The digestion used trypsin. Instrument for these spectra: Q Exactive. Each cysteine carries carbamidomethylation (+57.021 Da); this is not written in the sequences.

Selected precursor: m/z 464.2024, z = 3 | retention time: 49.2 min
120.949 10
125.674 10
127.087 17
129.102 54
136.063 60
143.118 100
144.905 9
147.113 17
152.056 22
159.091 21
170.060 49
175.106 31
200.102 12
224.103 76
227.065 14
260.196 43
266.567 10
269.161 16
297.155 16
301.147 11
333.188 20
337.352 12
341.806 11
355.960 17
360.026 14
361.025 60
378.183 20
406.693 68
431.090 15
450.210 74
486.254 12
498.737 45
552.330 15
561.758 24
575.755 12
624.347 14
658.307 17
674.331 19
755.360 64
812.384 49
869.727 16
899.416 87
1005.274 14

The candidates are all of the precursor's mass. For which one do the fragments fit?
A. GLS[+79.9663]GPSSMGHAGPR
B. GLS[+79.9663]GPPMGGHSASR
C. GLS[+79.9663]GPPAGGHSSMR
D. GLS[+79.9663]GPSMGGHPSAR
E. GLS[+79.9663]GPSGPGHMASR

Option: E; peptide: GLS[+79.9663]GPSGPGHMASR.

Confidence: almost certain, 99%
Peak labels: 143.118 a2, 224.103 y4-NH3 2+, 297.155 b4-H3PO4, 301.147 y5 2+, 333.188 y3, 378.183 y7 2+, 406.693 y8 2+, 450.210 y9 2+, 498.737 y10 2+, 561.758 y12-H3PO4 2+, 658.307 y6, 755.360 y7, 812.384 y8, 899.416 y9